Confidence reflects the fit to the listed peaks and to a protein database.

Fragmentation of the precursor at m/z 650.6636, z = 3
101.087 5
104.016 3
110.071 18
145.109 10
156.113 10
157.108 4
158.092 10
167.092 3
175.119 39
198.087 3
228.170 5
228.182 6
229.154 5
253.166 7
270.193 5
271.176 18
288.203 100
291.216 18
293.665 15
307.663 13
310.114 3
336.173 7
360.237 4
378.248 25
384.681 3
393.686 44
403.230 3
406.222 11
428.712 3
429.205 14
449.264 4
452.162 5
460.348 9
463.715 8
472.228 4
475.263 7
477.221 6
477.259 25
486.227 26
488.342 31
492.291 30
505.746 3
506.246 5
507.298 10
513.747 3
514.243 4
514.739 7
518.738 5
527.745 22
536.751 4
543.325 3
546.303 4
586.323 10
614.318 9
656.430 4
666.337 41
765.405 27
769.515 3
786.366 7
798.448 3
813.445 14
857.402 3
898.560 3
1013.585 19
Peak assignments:
ion	m/z
y1+	291.22
y2+	378.25
y3+	492.29
y4+	666.34
y5+	765.41
b2+	406.22
b3+	477.26
b4+	614.32
b4++	307.66
b5++	336.17
b6+	786.37
b6++	393.69
b7+	857.40
b7++	429.21
b8++	486.23
b9++	536.75
y2-H2O+	360.24
y3-NH3+	475.26
b6-H2O++	384.68
b8-H2O++	477.22
b9-H2O++	527.75
a3+	449.26
a4+	586.32
HGD internal	310.11
imm. H	110.07
tag ion	145.11
Plausible peptides:
1) [iTRAQ4plex]-FNAHGDANTIVC[Propionamide]NSK[iTRAQ4plex] 0.90
Mods: an iTRAQ 4-plex tag on the N-terminus, propionamide on C12 and an iTRAQ 4-plex tag on K15
Molecular formula: C77[13C]6H132N24[15N]2O26S
Calculated monoisotopic mass: 1948.9669 Da
Error: +1.1 ppm
Protein: Galectin-1 (LGALS1, P09382)
Residues the ladder does not order: F1-N2

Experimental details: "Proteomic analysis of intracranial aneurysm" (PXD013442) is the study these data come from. The specimen is from Homo sapiens. Sample conditions: material: brain vessel tissue; groups in itraq mix: control and three intracranial aneurysm subgroups (pooled). Protein cleavage by trypsin. The peptide ions were fragmented by HCD; the mass spectrometer was LTQ Orbitrap.